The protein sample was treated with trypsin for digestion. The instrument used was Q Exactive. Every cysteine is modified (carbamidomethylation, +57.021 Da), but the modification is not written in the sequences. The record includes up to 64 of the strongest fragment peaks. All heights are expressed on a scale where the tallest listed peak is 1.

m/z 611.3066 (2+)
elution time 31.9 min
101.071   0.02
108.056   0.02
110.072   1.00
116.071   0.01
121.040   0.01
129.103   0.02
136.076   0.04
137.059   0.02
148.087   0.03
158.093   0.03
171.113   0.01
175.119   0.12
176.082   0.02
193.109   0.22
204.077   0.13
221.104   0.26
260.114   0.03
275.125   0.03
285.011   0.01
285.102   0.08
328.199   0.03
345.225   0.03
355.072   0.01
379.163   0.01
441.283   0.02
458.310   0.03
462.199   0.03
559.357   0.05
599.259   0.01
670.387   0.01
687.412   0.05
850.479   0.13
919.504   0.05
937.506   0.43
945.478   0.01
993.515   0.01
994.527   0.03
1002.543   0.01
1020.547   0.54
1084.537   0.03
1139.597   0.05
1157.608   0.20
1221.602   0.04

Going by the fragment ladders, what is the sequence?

A precursor at m/z 611.3066 with charge 2+ means a neutral mass of 1220.599 Da.

y series read C-terminus first; origin at water plus a proton (19.018):
y1 175.119: +156.101 = R
y3 345.225: +170.106 = a gap (could be A + V, or G + L/I, in either order)
y4 458.310: +113.085 = L/I
y5 559.357: +101.047 = T
y6 687.412: +128.055 = Q
y7 850.479: +163.067 = Y
y8 937.506: +87.027 = S
y9 1084.537: +147.031 = M(+15.99)
MH+ exceeds the last y ion by 137.07, corresponding to H

Partial sequence: HM(ox)SYQTL[170.106 Da]R. I and L are not distinguished.

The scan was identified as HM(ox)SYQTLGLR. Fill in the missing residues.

170.106 = GL (calculated 170.106)
Whole peptide: calculated 1220.597 Da, measured 1220.599.

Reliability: 0.99
What each peak is:
110.072	imm H
1020.547	y9-CH4SO
937.506	y8
221.104	b2-CH4SO
850.479	y7
175.119	y1
285.102	b2
559.357	y5
687.412	y6
919.504	y8-H2O
1221.602	prec
136.076	imm Y
1084.537	y9
158.093	y1-NH3
345.225	y3
458.310	y4
328.199	y3-NH3
441.283	y4-NH3
101.071	imm Q
171.113	internal-LG
379.163	internal-SYQ
599.259	b5-CH4SO
670.387	y6-NH3